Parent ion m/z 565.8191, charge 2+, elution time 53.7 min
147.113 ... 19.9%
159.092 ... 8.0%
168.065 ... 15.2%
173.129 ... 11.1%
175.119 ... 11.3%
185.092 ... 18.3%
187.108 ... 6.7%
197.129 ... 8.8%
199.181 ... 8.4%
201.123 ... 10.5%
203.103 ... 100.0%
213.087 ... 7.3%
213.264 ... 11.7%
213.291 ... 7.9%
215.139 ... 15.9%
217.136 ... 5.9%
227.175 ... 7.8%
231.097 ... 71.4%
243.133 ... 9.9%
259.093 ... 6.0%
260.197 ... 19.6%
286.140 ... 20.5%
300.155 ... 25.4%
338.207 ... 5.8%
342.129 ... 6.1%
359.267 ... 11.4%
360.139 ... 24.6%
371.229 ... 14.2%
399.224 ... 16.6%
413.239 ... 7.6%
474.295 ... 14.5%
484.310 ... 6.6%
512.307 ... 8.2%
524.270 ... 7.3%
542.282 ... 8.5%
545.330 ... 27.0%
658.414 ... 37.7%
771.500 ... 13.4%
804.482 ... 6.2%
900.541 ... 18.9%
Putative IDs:
1. TEEILADVLK | near certain, 99%
Formula: C50H87N11O18; Explained intensity: 74%; Cleavages seen: 8 of 9; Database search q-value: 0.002; Source protein: Eukaryotic translation initiation factor 6 (EIF6, P56537); Location: 125-134; Measured neutral mass: 1129.624 Da; Peptide ends: one end was not made by the enzyme
Ions assigned:
147.113 → y1
199.181 → int. IL-CO
203.103 → a2
213.087 → b2-H2O
215.139 → int. EI-CO
227.175 → int. IL
231.097 → b2
243.133 → int. EI
259.093 → int. EE
260.197 → y2
286.140 → int. ADV
300.155 → int. LAD
342.129 → b3-H2O
359.267 → y3
360.139 → b3
399.224 → int. LADV
413.239 → int. ILAD
474.295 → y4
545.330 → y5
658.414 → y6
771.500 → y7
900.541 → y8

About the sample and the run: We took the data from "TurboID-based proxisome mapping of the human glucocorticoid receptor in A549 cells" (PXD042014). The sample is from Homo sapiens. Conditions of this sample: strain: A549; material: cells; extract: streptavidin pull-down of biotinylated proteins. Digest: trypsin. The fragmentation method was HCD, and the measurements were made on Q Exactive HF.